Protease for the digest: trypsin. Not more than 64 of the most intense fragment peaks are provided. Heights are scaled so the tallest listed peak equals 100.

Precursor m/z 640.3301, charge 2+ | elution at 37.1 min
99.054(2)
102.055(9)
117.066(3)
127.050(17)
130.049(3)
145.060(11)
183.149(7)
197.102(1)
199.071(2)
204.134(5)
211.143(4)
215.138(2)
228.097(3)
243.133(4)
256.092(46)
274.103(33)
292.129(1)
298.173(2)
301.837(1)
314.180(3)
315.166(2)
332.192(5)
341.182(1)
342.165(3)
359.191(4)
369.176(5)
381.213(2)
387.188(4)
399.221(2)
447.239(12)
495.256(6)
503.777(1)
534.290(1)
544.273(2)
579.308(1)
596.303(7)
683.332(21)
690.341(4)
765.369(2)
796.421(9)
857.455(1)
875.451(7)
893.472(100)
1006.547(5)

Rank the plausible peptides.
GSELPLSTYQGK
Estimated probability: 99%

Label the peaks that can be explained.
102.055: immonium E, 117.066: a2, 127.050: b2-18, 145.060: b2, 183.149: int(LP-28), 204.134: y2, 211.143: int(LP), 215.138: int(EL-28), 243.133: int(EL), 256.092: b3-18, 274.103: b3, 292.129: int(YQ), 298.173: int(PLS), 314.180: y3-18, 315.166: y3-17, 332.192: y3, 342.165: y6^2+, 359.191: a4, 369.176: b4-18, 387.188: b4, 399.221: int(PLST), 447.239: y8^2+, 495.256: y4, 503.777: y9^2+, 579.308: b6-18, 596.303: y5, 683.332: y6, 690.341: int(PLSTYQ), 796.421: y7, 875.451: y8-18, 893.472: y8, 1006.547: y9

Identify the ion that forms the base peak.
The peak at m/z 893.472 is y8: the last 8 residues (PLSTYQGK), charge 1+.

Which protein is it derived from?
Glutathione peroxidase (SMACR_06594, A0A8S8ZXK0), residues 74 to 85.

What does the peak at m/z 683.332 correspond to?
The peak at m/z 683.332 is assigned to y6, which represents the last 6 residues (STYQGK), charge 1+.